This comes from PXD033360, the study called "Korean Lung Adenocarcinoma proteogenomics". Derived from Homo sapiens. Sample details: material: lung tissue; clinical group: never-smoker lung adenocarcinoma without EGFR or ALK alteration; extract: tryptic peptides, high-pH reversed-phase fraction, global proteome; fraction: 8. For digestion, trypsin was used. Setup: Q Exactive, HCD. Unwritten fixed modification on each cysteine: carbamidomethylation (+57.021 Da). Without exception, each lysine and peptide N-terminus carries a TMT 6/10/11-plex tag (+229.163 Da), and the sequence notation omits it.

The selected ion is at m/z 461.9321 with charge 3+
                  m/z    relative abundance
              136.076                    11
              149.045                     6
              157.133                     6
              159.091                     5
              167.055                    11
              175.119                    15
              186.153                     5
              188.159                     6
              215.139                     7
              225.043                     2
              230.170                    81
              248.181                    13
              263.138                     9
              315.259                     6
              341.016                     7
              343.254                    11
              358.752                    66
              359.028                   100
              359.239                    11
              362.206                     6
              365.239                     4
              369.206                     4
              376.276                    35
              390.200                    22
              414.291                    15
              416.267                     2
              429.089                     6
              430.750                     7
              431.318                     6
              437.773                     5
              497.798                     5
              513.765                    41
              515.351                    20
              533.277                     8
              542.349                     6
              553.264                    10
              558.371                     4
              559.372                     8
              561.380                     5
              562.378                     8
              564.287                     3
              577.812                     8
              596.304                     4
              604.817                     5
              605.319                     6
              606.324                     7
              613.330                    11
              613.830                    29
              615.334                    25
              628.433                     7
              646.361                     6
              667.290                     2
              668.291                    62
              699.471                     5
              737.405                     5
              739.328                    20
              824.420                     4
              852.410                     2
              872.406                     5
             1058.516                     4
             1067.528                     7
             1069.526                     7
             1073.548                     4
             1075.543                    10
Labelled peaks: 376.276 (y1 +K); 358.752 (y4++ +ALR); 416.267 (y5++ +D); 497.798 (y6++ +Y); 390.200 (b1 +C); 553.264 (b2 +Y); 668.291 (b3 +D); 739.328 (b4 +A); 852.410 (b5 +L); 515.351 (y2-NH3); 628.433 (y3-NH3); 699.471 (y4-NH3); 362.206 (a1); 824.420 (a5); 136.076 (Imm-Y); 230.170 (tag ion)
Possible identities:
1. CYDALRK: 99%
Mods: only the fixed ones | Chemical formula: C55[13C]8H104N14[15N]2O16S | Error: -0.1 ppm | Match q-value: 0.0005 | From protein: 2-oxoisovalerate dehydrogenase subunit beta, mitochondrial (BCKDHB, P21953) | Position in protein: 382-388 | Precursor neutral mass: 1382.774 Da